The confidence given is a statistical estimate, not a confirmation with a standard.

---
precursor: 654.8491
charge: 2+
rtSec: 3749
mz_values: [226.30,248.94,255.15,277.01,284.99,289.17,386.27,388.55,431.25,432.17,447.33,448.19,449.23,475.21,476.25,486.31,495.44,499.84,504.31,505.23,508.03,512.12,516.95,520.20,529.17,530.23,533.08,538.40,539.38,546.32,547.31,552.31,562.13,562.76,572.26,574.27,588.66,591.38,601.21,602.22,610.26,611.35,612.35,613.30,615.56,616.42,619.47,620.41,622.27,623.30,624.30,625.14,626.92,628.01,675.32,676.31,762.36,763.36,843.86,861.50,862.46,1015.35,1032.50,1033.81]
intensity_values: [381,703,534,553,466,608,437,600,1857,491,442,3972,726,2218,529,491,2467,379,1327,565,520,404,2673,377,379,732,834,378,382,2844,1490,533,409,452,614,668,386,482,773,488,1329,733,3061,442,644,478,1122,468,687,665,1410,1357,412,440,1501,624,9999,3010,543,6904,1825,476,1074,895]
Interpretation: YLK[Carbamyl]VSEASVNR - 90%
Mods: carbamylation on K3
Formula: C56H93N17O19
Calculated monoisotopic mass: 1307.6834 Da
Backbone bonds with an ion: 7 of 10
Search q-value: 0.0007
Precursor neutral mass: 1307.684 Da
Stretches of unproven order: Y1-L2, S8-V9, N10-R11
Labelled peaks: 289.17 y2, 431.25 b3-NH3, 432.17 b3-NH3 M+1, 448.19 b3, 449.23 b3 M+1, 475.21 y4, 476.25 y4 M+1, 516.95 y9++, 530.23 b4-NH3, 546.32 y5, 547.31 b4, 675.32 y6, 676.31 y6 M+1, 762.36 y7, 861.50 y8, 862.46 y8 M+1, 1032.50 y9

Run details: The study covers Triticum aestivum and [Pennisetum] glaucum subsp. monodii. Conditions of this sample: extract: total protein, SDS-PAGE pre-fractionated, in-gel tryptic digest. The digestion used trypsin. Mass spectrometer: LTQ Orbitrap Elite. Fragmentation method: CID. Fragment masses are of low resolution, good to about 0.5 m/z.